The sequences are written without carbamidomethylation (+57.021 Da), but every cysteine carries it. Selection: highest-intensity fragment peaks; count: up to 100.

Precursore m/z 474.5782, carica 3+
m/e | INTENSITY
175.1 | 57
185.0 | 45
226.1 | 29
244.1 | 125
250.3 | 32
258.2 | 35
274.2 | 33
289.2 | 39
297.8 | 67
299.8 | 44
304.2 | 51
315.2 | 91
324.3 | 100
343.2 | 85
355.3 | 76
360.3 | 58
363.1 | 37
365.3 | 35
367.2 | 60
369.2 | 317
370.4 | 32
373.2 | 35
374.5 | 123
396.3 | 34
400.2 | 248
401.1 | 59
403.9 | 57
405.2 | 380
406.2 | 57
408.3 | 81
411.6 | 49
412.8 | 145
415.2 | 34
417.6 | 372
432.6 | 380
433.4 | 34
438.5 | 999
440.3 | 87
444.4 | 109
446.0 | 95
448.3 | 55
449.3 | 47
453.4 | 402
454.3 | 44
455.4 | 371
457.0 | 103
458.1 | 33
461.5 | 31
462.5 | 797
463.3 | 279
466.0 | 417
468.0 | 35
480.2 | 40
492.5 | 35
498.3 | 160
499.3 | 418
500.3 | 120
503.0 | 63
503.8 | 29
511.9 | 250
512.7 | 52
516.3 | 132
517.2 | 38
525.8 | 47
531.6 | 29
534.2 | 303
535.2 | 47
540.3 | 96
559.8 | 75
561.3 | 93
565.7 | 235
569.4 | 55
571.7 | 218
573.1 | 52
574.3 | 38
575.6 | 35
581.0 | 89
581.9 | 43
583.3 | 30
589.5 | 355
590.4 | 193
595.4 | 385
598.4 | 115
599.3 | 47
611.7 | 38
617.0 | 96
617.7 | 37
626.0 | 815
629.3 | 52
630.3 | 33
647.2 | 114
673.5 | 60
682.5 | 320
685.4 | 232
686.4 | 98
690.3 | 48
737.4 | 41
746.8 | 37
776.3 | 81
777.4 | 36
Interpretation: QHDVPCSVVGVPK (very high)
Elemental formula: C61H100N18O19S
Backbone bonds with an ion: 8 of 12
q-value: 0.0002
From protein: Phosphofructokinase domain-containing protein (CHLRE_12g553250v5, A8IYM0)
Location: 271-283
Neutral mass: 1420.713 Da
Order not shown by the fragments: H2-V4, P5-C6, P12-K13
Peak labels: 244.1: y2; 343.2: y3 or y7^2; 369.2: b6^2; 400.2: y4; 401.1: y4 13C; 412.8: b7^2; 453.4: b8-H2O^2; 462.5: b8^2; 480.2: b4; 499.3: y5; 500.3: y5 13C; 511.9: b9^2; 540.3: b10^2; 589.5: b11^2; 598.4: y6; 599.3: y6 13C; 647.2: y12^2; 685.4: y7; 686.4: y7 13C; 737.4: b6

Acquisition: The sample analysed here came from Chlamydomonas reinhardtii. The sample: run type: fraction series; strain: UTEX 2337 (cell wall-less); material: whole cells; extract: nuclear extract (CelLytic PN kit); method: size exclusion fractionation (BioSep-SEC-s4000), Orbitrap Fusion; fraction: 14. The proteins had been digested by trypsin. MS2 resolution: low (0.5 m/z tolerance).